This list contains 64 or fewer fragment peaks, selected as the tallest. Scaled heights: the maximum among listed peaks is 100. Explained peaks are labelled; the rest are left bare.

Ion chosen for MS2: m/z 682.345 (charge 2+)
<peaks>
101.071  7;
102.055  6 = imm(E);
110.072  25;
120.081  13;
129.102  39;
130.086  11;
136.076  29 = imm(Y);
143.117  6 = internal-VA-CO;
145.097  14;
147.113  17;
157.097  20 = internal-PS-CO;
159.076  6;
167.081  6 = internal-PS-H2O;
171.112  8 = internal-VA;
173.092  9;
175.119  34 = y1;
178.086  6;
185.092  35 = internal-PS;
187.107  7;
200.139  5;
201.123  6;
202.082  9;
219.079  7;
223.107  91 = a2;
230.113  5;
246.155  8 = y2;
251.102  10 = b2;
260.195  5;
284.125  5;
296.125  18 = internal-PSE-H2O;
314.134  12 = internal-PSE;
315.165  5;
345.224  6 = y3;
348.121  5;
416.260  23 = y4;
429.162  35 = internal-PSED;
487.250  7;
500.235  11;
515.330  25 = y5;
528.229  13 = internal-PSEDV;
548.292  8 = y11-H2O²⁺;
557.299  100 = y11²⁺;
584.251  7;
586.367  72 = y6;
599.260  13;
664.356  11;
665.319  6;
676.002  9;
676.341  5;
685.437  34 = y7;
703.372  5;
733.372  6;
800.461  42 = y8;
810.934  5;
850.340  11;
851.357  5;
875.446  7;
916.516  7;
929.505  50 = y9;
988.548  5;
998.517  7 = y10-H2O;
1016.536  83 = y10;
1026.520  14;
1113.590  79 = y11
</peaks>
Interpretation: SYPSEDVAVAVAR
Assignment confidence: 0.99
Mods: none; Calculated monoisotopic mass: 1362.6779 Da; Share of listed intensity explained: 72%; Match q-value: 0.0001; From protein: Sodium-coupled neutral amino acid transporter 7 (Slc38a7, Q8BWH0); Organism: Mus musculus

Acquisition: The material is from Mus musculus. Sample conditions: genotype: wild type; material: spleen; extract: integral membrane fraction (carbonate-extracted); time: adult. Digestion protease: trypsin.